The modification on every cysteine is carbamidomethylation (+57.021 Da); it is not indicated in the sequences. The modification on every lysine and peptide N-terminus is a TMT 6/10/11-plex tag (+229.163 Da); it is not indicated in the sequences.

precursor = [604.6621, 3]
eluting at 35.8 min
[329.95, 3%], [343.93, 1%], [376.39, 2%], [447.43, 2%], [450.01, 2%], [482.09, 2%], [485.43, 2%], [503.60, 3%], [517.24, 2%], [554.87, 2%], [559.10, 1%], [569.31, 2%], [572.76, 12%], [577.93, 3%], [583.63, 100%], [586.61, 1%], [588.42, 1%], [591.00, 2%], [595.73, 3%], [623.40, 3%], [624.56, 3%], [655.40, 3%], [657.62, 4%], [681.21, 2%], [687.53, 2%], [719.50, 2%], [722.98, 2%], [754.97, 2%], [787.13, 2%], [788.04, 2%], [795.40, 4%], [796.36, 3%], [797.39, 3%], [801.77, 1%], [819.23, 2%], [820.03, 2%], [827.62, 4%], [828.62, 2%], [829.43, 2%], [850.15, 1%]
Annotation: 655.40 b(7) 2+, 719.50 b(8) 2+ +Q
Ranking:
- KVM[Oxidation]EAFEQAER	90%
Elemental formula: C73[13C]8H132N18[15N]2O24S; Backbone bonds with an ion: 2 of 10; Taxon: Homo sapiens; Neutral mass: 1810.964 Da

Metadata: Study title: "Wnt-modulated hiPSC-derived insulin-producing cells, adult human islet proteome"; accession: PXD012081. Species: Homo sapiens. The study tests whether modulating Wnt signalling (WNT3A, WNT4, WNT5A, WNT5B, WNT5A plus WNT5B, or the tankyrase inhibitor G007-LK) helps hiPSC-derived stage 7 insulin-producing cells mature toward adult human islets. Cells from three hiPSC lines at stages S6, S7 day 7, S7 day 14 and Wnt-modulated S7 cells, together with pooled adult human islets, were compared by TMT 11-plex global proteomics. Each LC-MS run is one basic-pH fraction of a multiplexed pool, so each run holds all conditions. Proteins were proteolysed with trypsin. MS2 spectra: CID, acquired on Orbitrap Fusion. MS2 resolution: low (0.5 m/z tolerance).